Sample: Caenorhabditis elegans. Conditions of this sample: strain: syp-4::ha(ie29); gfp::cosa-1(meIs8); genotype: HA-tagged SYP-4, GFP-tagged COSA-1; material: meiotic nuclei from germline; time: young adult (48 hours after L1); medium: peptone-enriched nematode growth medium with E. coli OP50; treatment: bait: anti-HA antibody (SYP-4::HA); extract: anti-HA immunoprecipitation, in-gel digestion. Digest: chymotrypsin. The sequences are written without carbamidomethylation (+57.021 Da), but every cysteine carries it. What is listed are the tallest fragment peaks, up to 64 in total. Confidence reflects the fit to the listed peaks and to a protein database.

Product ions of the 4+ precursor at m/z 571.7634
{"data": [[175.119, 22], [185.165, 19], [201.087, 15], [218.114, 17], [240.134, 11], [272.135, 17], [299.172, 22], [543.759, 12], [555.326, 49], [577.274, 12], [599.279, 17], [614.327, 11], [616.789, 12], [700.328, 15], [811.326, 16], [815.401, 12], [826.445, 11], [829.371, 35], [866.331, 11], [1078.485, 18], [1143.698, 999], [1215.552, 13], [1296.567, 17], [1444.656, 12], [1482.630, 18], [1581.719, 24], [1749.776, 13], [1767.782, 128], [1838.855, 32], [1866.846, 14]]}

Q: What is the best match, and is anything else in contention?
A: RDPTETEKEETGAHADVAEAQ (0.99)

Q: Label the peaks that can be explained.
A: 218.114 -> y2, 272.135 -> b2, 599.279 -> b5, 700.328 -> b6, 829.371 -> b7, 543.759 -> b9++, 1215.552 -> b10, 1444.656 -> b13, 1581.719 -> b14, 1767.782 -> b16, 1866.846 -> b17, 201.087 -> y2-NH3, 1749.776 -> b16-H2O, 1838.855 -> a17

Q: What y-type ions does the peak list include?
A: y2.

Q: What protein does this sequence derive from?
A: Small ribosomal subunit protein uS2 (rps-0, P46769), residues 210 to 230.